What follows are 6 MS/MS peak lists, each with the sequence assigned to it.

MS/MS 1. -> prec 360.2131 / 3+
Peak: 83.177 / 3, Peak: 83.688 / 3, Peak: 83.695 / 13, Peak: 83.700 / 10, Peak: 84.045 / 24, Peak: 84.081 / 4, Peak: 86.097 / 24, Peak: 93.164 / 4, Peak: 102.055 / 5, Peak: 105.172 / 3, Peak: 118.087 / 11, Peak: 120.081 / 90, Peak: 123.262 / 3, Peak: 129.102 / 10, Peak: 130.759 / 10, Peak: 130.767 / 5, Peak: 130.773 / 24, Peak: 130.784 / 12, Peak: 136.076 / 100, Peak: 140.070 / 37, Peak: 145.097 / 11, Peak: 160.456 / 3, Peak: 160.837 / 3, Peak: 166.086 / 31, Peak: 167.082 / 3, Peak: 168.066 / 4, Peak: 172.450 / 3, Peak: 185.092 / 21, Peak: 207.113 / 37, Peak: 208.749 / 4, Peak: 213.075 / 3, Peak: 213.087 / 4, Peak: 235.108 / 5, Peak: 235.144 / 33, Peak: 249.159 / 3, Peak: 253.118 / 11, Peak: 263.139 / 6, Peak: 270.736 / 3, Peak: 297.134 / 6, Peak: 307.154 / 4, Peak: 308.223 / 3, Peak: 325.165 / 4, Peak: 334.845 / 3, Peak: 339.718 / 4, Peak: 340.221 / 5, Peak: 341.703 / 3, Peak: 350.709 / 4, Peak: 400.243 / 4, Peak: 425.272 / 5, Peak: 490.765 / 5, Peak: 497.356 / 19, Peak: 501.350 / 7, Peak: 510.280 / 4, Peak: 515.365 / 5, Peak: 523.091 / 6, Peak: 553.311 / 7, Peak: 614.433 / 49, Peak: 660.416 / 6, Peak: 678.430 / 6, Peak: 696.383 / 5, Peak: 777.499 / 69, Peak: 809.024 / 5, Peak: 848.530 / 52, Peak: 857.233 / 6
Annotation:
y1 +V	118.087
y4 +RVK	501.350
y5 +I	614.433
y6 +Y	777.499
y7 +A	848.530
b2-18	213.087
a1	102.055
internal IRVK	497.356
immonium E-18	84.045
immonium K-17	84.081
immonium L/I	86.097
immonium Y	136.076
Peptide: ETAYIRVKV
Match confidence: 99%
Next best: -
Molecular formula: C49H83N13O14; Calculated mass: 1077.6182 Da; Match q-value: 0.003; Species: Homo sapiens

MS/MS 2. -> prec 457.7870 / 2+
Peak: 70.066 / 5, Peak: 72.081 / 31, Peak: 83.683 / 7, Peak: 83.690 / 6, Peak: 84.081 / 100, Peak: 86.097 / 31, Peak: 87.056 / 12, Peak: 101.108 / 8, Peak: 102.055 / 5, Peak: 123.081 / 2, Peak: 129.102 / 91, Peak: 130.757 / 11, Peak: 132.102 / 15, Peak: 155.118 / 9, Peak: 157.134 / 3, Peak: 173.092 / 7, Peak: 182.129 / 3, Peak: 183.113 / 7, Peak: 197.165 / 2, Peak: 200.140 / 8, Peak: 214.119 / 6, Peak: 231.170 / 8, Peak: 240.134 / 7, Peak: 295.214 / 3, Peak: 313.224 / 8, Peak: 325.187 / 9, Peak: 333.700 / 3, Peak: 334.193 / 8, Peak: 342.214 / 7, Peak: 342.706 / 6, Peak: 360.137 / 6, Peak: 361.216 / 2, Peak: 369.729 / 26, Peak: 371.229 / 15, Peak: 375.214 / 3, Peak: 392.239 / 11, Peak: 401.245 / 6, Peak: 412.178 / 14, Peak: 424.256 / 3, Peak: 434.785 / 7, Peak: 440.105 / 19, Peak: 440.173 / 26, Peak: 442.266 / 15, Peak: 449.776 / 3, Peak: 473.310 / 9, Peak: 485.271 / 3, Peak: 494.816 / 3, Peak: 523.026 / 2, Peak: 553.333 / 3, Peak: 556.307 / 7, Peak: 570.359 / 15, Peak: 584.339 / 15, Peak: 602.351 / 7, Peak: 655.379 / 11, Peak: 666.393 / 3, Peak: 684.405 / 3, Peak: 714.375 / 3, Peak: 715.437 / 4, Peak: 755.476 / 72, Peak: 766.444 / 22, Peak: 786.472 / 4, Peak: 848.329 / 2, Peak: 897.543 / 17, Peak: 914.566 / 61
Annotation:
y1 +L	132.102
y2 +V	231.170
y4 +KN	473.310
y5 +E	602.351
y6 +I	715.437
y7 +A	786.472
b2 +KA	200.140
b3 +I	313.224
b4 +E	442.266
b5 +K	570.359
b6 +N	684.405
b6^2	342.706
b7^2 +V	392.239
y5-18	584.339
b2-18	182.129
b2-17	183.113
b3-18	295.214
b4-18	424.256
b5-17	553.333
b6-18	666.393
b6-18^2	333.700
b6-17^2	334.193
b7-17	766.444
a1	101.108
precursor	914.566
internal KNV	342.214
internal IEK	371.229
internal IEKN	485.271
immonium V	72.081
immonium K-17	84.081
immonium L/I	86.097
immonium N	87.056
immonium E	102.055
Peptide: KAIEKNVL
Match confidence: 99%
Next best: -
Molecular formula: C41H75N11O12; Calculated mass: 913.5597 Da; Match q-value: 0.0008; Species: Homo sapiens

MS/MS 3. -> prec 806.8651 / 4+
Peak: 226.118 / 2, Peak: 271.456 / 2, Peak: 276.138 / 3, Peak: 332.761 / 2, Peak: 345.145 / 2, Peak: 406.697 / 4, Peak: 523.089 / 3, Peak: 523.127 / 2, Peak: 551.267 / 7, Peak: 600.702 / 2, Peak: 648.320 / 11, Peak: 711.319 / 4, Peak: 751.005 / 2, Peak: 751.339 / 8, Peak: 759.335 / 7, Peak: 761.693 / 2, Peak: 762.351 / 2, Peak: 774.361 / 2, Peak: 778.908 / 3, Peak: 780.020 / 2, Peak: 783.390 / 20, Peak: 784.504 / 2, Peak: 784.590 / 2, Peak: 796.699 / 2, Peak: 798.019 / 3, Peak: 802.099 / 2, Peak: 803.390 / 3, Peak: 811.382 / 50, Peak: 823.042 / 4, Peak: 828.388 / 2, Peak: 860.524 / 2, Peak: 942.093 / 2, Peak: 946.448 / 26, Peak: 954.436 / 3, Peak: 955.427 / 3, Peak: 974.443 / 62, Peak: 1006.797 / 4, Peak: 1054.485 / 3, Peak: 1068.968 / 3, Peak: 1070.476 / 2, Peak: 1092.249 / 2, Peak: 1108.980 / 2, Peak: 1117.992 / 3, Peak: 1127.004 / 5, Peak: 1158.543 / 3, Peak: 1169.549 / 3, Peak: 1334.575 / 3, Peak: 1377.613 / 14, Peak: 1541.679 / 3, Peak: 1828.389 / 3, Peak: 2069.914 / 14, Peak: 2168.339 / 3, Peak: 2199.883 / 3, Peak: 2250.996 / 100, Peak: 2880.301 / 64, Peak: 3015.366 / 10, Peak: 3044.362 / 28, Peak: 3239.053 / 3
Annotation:
y2 +YY	345.145
y6	759.335
y11	1377.613
y18	2250.996
y18^3	751.005
b4	551.267
b4^2	276.138
b5 +P	648.320
b6 +Y	811.382
b7 +Y	974.443
b12^2	774.361
b23	2880.301
y17-17^2	1068.968
a6	783.390
a7	946.448
internal PQ	226.118
internal PQQYGH	711.319
Peptide: HRQEPYYPQQYGHYGYNQRPPYGYY
Match confidence: 90%
Next best: -
Molecular formula: C151H194N40O41; Calculated mass: 3223.4325 Da

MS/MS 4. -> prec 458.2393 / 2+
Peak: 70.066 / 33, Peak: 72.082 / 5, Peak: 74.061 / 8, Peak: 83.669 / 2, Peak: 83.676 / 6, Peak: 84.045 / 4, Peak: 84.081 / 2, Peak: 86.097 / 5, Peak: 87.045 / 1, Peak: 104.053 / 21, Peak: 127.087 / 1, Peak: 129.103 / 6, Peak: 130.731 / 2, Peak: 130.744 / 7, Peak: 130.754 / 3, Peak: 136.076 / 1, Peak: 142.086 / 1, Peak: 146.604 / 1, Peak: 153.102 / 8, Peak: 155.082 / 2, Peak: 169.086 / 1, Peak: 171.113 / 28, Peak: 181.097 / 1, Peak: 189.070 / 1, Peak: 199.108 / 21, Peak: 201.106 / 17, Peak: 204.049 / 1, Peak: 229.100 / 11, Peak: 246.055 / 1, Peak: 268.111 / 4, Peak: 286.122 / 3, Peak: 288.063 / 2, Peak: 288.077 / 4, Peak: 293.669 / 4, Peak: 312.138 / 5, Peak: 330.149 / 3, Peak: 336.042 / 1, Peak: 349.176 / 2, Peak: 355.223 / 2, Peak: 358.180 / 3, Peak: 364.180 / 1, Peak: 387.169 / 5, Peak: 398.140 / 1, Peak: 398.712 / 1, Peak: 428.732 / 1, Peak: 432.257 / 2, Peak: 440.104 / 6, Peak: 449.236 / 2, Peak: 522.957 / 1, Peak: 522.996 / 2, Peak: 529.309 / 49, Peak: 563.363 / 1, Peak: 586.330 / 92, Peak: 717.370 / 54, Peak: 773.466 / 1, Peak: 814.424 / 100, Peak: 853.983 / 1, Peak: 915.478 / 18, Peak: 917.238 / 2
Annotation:
y4	432.257
y5 +P	529.309
y6 +G	586.330
y6^2	293.669
y7 +M	717.370
y8 +P	814.424
b2 +TP	199.108
b3 +M	330.149
b4 +G	387.169
b7^2 +PGR	349.176
y8-18^2	398.712
b2-18	181.097
b3-18	312.138
a1	74.061
a2	171.113
precursor-18^2	449.236
internal GP-28	127.087
internal GP	155.082
internal MG	189.070
internal PM-28	201.106
internal PM	229.100
internal PMG	286.122
immonium P	70.066
immonium V	72.082
immonium M	104.053
Peptide: TPMGPGRTV
Match confidence: 99%
Next best: -
Molecular formula: C38H66N12O12S; Calculated mass: 914.4644 Da; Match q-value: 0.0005; Species: Homo sapiens

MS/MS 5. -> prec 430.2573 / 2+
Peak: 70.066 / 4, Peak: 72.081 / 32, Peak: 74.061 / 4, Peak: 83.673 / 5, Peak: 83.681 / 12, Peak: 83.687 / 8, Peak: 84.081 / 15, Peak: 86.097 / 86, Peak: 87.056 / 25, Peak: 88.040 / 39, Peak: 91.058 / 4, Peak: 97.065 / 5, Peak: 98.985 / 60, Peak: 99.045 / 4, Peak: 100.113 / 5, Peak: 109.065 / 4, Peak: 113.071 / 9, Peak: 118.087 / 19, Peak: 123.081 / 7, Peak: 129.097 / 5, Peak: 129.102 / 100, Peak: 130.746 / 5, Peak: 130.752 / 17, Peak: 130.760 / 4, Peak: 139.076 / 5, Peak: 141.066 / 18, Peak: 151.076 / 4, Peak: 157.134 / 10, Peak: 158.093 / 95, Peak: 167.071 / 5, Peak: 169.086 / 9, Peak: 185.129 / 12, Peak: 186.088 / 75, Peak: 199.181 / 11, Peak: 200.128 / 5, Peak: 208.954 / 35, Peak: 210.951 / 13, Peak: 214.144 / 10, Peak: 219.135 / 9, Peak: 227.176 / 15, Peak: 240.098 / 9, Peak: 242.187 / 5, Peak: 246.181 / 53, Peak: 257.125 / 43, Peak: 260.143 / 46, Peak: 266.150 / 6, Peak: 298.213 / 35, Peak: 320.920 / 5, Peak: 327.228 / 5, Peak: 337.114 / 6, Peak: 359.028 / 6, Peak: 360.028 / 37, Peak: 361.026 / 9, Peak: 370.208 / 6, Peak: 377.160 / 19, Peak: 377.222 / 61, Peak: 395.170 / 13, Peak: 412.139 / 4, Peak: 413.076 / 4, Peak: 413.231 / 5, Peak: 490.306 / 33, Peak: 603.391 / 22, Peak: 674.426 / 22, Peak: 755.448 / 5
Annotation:
y1 +V	118.087
y2 +K	246.181
y3 +M	377.222
y4 +I	490.306
y5 +I	603.391
y6 +A	674.426
b2 +NA	186.088
b3 +A	257.125
b4 +I	370.208
b3-17	240.098
a1	87.056
a2	158.093
internal AI-28	157.134
internal AI	185.129
internal II-28	199.181
internal II	227.176
internal MK	260.143
internal AII	298.213
immonium V	72.081
immonium K-17	84.081
immonium L/I	86.097
Peptide: NAAIIMKV
Match confidence: 99%
Next best: -
Molecular formula: C38H70N10O10S; Calculated mass: 858.4997 Da; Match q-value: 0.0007; Species: Homo sapiens

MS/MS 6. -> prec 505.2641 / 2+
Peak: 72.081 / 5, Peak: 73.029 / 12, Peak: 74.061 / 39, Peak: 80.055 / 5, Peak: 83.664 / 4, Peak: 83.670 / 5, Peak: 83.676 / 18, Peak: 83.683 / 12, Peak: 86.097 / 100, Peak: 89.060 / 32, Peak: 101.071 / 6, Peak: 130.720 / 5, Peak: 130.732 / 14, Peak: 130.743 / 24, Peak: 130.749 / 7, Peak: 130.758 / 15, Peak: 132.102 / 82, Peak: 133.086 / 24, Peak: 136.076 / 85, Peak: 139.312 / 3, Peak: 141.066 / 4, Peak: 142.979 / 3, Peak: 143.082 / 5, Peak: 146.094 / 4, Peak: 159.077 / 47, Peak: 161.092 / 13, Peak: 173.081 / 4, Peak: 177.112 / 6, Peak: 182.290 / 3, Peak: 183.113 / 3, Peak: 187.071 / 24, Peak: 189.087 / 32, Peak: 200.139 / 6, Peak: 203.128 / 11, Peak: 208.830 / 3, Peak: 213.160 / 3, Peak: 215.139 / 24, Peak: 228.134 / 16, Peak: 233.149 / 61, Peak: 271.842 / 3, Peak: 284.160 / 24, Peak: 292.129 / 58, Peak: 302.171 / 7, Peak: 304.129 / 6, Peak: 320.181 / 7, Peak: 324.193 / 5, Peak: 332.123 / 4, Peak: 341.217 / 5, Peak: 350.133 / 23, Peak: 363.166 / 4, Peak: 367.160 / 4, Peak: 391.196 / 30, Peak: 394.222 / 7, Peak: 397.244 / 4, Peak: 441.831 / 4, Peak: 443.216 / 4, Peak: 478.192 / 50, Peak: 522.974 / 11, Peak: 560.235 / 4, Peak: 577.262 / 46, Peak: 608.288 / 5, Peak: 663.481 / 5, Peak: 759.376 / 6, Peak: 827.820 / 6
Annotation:
y1 +L	132.102
y2 +T	233.149
y3 +S	320.181
b2 +DA	187.071
b3 +Y	350.133
b4 +Q	478.192
b5 +V	577.262
y2-18	215.139
y3-18	302.171
b3-18	332.123
b5-17	560.235
a2	159.077
internal ST-28	161.092
internal ST	189.087
internal QV-28	200.139
internal VL	213.160
internal QV	228.134
internal YQ	292.129
internal QVL	341.217
internal AYQ	363.166
internal YQV	391.196
immonium V	72.081
immonium T	74.061
immonium L/I	86.097
immonium Q	101.071
immonium Y	136.076
Peptide: DAYQVLSTL
Match confidence: 99%
Next best: -
Molecular formula: C45H72N10O16; Calculated mass: 1008.5128 Da; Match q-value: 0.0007; Species: Homo sapiens

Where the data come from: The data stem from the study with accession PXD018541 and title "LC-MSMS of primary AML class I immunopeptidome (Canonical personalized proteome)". Material from Homo sapiens was analysed. Proteolytic digestion was not part of the sample preparation. The instrument in this experiment was Q Exactive HF.